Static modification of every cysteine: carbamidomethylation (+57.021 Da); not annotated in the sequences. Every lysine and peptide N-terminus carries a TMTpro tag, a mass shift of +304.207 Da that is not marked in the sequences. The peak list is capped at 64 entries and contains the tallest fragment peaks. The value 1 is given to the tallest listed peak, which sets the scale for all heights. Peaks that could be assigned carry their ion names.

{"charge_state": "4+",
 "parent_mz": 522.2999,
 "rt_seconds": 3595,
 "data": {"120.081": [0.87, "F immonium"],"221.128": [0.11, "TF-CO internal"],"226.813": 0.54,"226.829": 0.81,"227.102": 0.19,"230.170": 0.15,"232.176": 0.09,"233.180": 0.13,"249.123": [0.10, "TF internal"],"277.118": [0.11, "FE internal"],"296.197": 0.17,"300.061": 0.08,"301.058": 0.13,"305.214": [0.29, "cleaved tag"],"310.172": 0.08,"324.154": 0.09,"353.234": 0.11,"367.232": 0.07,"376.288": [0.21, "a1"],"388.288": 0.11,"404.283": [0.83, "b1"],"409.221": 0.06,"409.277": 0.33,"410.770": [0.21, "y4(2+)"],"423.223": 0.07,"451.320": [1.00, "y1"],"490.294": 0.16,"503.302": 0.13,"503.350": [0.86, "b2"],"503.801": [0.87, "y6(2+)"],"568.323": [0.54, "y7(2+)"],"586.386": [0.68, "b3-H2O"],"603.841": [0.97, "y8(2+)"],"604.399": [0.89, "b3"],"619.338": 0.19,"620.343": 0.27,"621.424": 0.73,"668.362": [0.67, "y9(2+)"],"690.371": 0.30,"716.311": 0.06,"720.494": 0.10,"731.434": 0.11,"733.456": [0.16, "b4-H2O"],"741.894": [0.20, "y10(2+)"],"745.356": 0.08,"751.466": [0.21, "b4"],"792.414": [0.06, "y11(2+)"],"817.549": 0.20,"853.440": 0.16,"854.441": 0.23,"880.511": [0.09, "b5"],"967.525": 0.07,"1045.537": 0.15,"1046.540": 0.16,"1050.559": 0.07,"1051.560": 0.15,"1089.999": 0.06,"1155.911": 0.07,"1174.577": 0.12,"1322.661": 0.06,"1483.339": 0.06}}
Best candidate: VVTFEAEGEVNRK, probability 0.99
Modified residues: only the fixed ones | Chemical formula: C80[13C]14H154N20[15N]4O28 | Intensity explained: 59% | Cleavages seen: 9 of 12 | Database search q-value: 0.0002 | From protein: Putative exported protein (Bd3088, Q6MIR2) | Residues: 149-161 | Organism: Bdellovibrio bacteriovorus | Measured neutral mass: 2085.170 Da

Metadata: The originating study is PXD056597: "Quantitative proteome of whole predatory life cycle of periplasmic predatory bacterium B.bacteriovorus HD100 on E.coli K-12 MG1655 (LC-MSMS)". Material from Bdellovibrio bacteriovorus HD100 was analysed. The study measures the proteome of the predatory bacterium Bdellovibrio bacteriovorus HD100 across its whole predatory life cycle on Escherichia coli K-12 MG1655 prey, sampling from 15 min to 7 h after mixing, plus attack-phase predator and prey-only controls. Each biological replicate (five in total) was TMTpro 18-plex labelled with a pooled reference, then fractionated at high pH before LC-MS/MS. Sample conditions: strain: HD100 and K-12 MG1655; material: cell pellet; genotype: wild type; medium: Ca/HEPES buffer. Digest: trypsin. The mass spectrometer used for acquisition was Orbitrap Fusion Lumos.